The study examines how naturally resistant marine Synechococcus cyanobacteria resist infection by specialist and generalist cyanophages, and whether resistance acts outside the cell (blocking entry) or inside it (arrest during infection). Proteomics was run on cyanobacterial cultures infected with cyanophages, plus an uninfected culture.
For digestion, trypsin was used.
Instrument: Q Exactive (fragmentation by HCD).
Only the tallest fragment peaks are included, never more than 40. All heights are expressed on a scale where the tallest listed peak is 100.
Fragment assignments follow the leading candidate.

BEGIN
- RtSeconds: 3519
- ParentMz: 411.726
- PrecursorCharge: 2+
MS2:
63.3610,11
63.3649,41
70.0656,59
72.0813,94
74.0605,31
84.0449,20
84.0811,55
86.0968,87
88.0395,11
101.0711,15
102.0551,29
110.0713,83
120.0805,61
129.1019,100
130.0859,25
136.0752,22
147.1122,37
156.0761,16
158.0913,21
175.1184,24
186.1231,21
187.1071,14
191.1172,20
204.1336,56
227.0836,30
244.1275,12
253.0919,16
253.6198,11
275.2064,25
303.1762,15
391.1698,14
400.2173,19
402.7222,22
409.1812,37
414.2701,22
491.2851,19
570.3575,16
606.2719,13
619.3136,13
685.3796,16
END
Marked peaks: y1 at 147.1122 | y2 at 204.1336 | y4 at 414.2701 | y6 at 570.3575 | y7 at 685.3796 | b2 at 253.0919 | b4 at 409.1812 | b5 2+ at 253.6198 | b6 at 619.3136 | y1-H2O at 129.1019 | y1-NH3 at 130.0859 | y2-H2O at 186.1231 | y2-NH3 at 187.1071 | b4-H2O at 391.1698 | p-H2O 2+ at 402.7222 | immonium P at 70.0656 | immonium V at 72.0813 | immonium K-NH3 at 84.0811 | immonium L/I at 86.0968 | immonium H at 110.0713
Top candidate: HN[Deamidated]GVPIGK
Assignment confidence: 0.99
Alternatives: none in contention
PTMs: deamidation on N2; Elemental formula: C36H59N11O11; Matched intensity: 64%; Bond coverage: 6 of 7; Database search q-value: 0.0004; Neutral mass: 821.437 Da; Order not shown by the fragments: G3-V4